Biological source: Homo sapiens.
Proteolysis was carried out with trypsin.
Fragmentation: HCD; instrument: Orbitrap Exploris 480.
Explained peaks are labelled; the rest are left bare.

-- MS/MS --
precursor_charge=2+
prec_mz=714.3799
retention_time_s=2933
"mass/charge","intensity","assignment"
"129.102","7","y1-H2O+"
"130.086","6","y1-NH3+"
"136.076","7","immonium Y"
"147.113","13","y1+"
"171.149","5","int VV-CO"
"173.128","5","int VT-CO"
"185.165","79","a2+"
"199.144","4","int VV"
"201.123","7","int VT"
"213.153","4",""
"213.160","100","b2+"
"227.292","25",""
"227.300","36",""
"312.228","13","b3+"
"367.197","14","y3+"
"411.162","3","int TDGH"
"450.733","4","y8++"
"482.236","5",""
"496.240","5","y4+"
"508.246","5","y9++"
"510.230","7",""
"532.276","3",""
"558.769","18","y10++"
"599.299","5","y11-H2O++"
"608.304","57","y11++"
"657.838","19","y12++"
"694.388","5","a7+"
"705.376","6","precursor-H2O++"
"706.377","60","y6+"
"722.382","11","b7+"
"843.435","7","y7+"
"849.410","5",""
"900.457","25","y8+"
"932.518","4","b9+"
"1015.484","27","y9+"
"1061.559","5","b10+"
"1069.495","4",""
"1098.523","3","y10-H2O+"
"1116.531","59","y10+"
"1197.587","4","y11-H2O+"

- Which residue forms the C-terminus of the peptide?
  That is lysine (K).

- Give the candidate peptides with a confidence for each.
  IVVTDGHPLEGYK
Probability: 0.99

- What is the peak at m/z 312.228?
  It is b3+ at m/z 312.228: the first 3 residues (IVV), charge 1+.

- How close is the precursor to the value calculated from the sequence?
  The expected m/z is 714.3801, making the error -0.3 ppm.

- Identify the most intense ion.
  Assignment for m/z 213.160: b2+, i.e. the first 2 residues (IV), charge 1+.

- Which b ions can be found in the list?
  b2, b3, b7, b9 and b10.